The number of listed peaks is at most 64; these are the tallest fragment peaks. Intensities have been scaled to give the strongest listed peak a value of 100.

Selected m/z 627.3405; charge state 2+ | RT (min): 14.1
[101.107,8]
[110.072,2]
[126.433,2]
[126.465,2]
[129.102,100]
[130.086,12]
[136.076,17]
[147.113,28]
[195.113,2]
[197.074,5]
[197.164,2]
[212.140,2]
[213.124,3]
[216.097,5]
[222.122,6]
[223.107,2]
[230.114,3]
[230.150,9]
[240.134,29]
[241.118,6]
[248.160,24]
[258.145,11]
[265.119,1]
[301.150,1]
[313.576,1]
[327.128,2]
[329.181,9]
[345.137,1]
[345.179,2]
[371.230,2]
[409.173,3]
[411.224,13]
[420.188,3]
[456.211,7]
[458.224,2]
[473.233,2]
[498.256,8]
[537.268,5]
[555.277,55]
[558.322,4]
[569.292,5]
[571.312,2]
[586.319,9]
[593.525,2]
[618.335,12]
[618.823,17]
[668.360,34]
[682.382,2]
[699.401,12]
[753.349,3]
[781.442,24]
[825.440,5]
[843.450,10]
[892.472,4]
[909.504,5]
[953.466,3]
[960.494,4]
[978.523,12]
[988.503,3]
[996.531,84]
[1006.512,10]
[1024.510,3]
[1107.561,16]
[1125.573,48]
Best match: KESQLIGSYTK, 0.99
Modifications: none
Formula: C55H92N14O19
Monoisotopic mass: 1252.6663 Da
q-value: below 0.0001
From protein: beta-galactosidase (SMACR_06980, A0A8S8ZLJ7)
Protein positions: 898-908
Taxon: Sordaria macrospora
Measured neutral mass: 1252.666 Da
Order not shown by the fragments: none
Peak annotations:
  101.107 a1
  129.102 y1-H2O
  130.086 y1-NH3
  136.076 imm Y
  147.113 y1
  216.097 internal SQ
  230.150 a2
  240.134 b2-H2O
  241.118 b2-NH3
  248.160 y2
  258.145 b2
  265.119 internal YT
  327.128 internal ESQ-H2O
  329.181 internal SQL
  345.137 internal ESQ
  345.179 b3
  371.230 internal LIGS
  409.173 internal GSYT
  411.224 y3
  456.211 b4-NH3
  458.224 internal ESQL
  473.233 b4
  498.256 y4
  537.268 y5-H2O
  555.277 y5
  558.322 a5
  569.292 b5-NH3
  586.319 b5
  618.335 precursor-H2O^2
  618.823 precursor-NH3^2
  668.360 y6
  682.382 b6-NH3
  699.401 b6
  781.442 y7
  825.440 b8-H2O
  843.450 b8
  892.472 y8-NH3
  909.504 y8
  978.523 y9-H2O
  988.503 b9-H2O
  996.531 y9
  1006.512 b9
  1107.561 b10
  1125.573 y10

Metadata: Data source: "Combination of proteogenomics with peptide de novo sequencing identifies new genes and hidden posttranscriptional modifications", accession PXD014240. In terms of species, the sample is from Sordaria macrospora. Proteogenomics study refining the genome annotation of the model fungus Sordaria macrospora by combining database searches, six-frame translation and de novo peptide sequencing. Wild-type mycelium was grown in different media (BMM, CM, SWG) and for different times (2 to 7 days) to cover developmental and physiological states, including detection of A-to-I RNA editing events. Sample conditions: strain: R19027 (wild type); genotype: wild type; genome: PRJNA391581; material: mycelium; time: 7 days; medium: BMM liquid medium; method: trypsin digestion, pH 8. Protease used: trypsin.